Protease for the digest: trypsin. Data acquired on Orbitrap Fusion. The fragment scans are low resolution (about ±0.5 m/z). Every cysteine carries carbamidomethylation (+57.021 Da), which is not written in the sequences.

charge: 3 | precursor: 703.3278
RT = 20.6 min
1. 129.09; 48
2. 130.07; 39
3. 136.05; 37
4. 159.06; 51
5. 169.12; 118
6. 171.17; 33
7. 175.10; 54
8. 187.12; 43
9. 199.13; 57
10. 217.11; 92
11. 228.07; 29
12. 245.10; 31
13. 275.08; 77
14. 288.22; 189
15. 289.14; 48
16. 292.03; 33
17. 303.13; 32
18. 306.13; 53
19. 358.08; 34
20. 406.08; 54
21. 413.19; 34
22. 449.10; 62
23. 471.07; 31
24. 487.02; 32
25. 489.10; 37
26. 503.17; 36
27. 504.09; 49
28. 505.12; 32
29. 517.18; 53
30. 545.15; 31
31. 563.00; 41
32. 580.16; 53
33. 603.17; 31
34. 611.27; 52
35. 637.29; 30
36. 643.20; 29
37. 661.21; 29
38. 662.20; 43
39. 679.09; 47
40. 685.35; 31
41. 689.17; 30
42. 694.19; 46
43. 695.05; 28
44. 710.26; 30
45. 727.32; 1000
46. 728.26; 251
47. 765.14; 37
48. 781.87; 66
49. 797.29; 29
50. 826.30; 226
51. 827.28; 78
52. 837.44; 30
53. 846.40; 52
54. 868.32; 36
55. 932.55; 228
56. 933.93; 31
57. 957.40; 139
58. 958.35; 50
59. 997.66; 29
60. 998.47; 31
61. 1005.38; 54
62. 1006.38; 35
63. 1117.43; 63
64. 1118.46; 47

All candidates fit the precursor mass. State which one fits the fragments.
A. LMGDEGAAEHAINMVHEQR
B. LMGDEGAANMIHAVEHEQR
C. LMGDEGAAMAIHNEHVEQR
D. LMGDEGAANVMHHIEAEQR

B; LMGDEGAANMIHAVEHEQR. A count of matched b and y ions gives 9 for A, 14 for B, 10 for C and 11 for D.

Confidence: 99%
Fragment ions:
175.10  y1
217.11  a2
245.10  b2
303.13  y2
727.32  b8-H2O
728.26  b8-H2O M+1
781.87  y14(2+)
797.29  y6
846.40  y15(2+)
868.32  y7
932.55  y17(2+)
1005.38  y8
1006.38  y8 M+1